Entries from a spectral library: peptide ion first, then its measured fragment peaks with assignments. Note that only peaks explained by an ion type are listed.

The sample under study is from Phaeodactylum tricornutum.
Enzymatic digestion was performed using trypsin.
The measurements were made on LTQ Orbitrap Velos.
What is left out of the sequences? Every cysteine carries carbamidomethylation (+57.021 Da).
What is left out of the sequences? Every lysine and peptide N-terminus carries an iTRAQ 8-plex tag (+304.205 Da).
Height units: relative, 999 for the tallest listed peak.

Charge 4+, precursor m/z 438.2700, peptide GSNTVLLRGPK
305.208[24] tag ion
362.230[101] b(1)
381.247[47] y(4)²⁺
431.252[39] b(2)-H2O
433.773[39] precursor-H2O⁴⁺
434.020[49] precursor-NH3⁴⁺
449.262[70] b(2)
451.315[33] y(1)
494.333[999] y(6)²⁺
543.867[281] y(7)²⁺
563.305[138] b(3)
594.391[71] y(8)²⁺
605.390[31] y(3)
646.343[78] b(4)-H2O
664.352[110] b(4)
763.415[22] b(5)
Estimated confidence: probable